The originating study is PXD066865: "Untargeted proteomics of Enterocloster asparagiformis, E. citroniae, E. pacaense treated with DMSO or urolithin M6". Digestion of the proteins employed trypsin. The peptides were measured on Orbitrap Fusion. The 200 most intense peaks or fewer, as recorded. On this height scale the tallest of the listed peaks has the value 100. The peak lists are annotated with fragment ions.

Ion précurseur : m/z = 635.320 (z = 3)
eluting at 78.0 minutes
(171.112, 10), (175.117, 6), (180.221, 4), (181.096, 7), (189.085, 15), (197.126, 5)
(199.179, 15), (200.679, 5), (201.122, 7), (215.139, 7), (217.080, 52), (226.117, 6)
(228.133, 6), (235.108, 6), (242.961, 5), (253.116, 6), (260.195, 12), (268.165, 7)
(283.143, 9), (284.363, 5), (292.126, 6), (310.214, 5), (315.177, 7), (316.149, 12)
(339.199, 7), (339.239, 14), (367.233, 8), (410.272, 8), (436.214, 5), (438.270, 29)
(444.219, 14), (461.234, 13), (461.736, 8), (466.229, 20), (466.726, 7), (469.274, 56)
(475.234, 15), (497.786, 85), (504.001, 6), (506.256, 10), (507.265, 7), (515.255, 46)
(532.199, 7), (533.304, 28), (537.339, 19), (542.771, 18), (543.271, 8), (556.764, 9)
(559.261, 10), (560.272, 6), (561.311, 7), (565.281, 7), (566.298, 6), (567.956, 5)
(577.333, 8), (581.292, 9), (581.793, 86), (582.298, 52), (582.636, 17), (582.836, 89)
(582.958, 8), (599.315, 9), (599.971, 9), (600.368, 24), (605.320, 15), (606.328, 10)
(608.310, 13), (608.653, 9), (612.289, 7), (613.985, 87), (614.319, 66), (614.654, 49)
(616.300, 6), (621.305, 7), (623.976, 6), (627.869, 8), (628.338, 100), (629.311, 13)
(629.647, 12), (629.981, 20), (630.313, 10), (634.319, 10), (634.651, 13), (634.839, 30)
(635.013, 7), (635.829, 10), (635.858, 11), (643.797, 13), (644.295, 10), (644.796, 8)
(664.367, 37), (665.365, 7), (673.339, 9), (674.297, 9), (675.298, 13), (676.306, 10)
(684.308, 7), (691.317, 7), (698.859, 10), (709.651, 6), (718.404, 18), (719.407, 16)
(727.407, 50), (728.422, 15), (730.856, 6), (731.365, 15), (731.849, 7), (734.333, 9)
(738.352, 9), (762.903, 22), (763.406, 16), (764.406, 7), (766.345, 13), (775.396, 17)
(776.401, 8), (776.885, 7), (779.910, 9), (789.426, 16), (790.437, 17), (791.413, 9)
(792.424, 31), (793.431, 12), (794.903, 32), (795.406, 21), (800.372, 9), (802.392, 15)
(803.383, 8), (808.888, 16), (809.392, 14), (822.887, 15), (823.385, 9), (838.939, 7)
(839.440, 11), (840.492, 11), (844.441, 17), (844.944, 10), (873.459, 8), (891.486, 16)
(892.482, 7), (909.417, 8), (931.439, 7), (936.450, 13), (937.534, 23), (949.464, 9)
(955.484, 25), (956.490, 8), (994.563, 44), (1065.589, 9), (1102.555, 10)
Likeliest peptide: no reliable match
Measured neutral mass: 1902.938 Da